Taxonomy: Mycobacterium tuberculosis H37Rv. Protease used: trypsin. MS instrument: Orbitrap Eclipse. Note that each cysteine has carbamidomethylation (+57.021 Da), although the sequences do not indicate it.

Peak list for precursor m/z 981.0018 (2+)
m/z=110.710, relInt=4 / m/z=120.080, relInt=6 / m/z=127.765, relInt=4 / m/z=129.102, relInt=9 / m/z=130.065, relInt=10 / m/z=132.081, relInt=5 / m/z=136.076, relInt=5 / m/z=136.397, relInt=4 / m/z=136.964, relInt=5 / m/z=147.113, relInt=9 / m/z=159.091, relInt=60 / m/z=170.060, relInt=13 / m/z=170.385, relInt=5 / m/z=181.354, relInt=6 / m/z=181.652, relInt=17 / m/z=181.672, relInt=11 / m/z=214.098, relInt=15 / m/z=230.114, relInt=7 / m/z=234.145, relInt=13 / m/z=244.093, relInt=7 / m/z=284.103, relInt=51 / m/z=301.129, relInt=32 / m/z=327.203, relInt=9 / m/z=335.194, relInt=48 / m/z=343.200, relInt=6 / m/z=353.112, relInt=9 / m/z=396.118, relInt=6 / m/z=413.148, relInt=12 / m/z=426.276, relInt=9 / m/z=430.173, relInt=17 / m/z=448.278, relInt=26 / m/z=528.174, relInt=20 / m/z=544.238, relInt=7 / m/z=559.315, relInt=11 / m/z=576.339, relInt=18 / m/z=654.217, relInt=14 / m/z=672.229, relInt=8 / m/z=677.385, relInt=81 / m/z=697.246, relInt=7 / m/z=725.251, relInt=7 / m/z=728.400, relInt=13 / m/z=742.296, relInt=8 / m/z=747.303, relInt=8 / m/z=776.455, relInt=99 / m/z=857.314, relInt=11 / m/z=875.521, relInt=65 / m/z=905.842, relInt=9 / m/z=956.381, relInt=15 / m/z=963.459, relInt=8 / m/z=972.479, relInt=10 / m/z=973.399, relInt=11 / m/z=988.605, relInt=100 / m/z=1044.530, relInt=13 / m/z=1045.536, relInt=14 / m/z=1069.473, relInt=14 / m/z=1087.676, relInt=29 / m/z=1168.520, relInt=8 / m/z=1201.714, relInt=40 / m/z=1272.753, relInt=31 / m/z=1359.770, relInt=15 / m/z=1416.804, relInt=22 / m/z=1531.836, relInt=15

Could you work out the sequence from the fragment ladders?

Converting the precursor at m/z 981.0018 (2+) to neutral mass gives 1959.989 Da.

Take water plus a proton (19.018) as the start and read the y series from the C-terminus:
y1 147.113: +128.095 = K
y2 234.145: +87.032 = S
y3 335.194: +101.049 = T
y4 448.278: +113.084 = L/I
y5 576.339: +128.061 = Q
y6 677.385: +101.046 = T
y7 776.455: +99.070 = V
y8 875.521: +99.066 = V
y9 988.605: +113.084 = L/I
y10 1087.676: +99.071 = V
y11 1201.714: +114.038 = N
y12 1272.753: +71.039 = A
y13 1359.770: +87.017 = S
y14 1416.804: +57.034 = G
y15 1531.836: +115.032 = D
End of the y ladder to MH+: 429.16 = an open gap

b series read N-terminus first; origin at a proton (1.007):
b2 301.129: +300.122 = a gap that could be H + Y, or N + W
b3 430.173: +129.044 = E
b ion 973.399: +543.226 = an open gap

So far the sequence reads {300.122}EDGSANVLVVTQLTSK, with masses in place of the unread parts. Leu and Ile weigh the same, so both are written L.

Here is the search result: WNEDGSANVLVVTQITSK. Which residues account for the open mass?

WN weighs 300.122, for the gap of 300.122.
The peptide's calculated mass is 1959.990 Da.

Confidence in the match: 99%
What each peak is: y1 at 147.113, y2 at 234.145, y3 at 335.194, y4 at 448.278, y5 at 576.339, y6 at 677.385, y7 at 776.455, y8 at 875.521, y9 at 988.605, y10 at 1087.676, y11 at 1201.714, y12 at 1272.753, y13 at 1359.770, y14 at 1416.804, y15 at 1531.836, b2 at 301.129, b3 at 430.173, b9 at 973.399, y1-H2O at 129.102, y5-NH3 at 559.315, b2-NH3 at 284.103, b3-NH3 at 413.148, b4-NH3 at 528.174, b6-NH3 at 672.229, b8-NH3 at 857.314, b9-NH3 at 956.381, b10-NH3 at 1069.473, b11-NH3 at 1168.520, prec-NH3²⁺ at 972.479, TQ internal at 230.114, NE internal at 244.093, NVL internal at 327.203, TQI internal at 343.200, Imm-W at 159.091